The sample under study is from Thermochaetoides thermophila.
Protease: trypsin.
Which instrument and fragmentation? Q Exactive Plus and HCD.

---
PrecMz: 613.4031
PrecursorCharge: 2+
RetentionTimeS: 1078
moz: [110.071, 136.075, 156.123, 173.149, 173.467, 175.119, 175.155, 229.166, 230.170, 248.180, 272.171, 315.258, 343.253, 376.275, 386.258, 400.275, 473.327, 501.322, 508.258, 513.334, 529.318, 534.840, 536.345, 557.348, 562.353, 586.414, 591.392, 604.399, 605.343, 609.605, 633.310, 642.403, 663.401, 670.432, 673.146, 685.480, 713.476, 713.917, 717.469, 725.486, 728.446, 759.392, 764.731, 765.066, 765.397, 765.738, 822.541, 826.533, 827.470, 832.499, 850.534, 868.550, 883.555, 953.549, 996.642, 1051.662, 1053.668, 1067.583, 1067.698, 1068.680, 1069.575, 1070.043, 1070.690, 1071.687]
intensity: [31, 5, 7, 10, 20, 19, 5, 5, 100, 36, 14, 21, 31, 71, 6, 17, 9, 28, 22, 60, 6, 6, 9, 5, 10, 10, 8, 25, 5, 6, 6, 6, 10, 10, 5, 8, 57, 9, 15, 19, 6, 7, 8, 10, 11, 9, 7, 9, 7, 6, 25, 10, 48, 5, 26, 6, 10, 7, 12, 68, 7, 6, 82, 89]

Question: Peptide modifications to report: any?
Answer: Yes. To report: a TMT 6/10/11-plex tag on the N-terminus and a TMT 6/10/11-plex tag on K7.

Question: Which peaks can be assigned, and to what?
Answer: imm(H) 110.071; tag ion 230.170; a1 315.258; b1 343.253; y1 376.275; b2 400.275; a3 473.327; b3 501.322; y2 513.334; precursor-H2O++ 604.399; a5 685.480; b5 713.476; y4 725.486; a6 822.541; y5 826.533; b6 850.534; y6 883.555

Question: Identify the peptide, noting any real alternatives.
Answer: (tmt)-LGTLVHK(tmt) - strong, 95%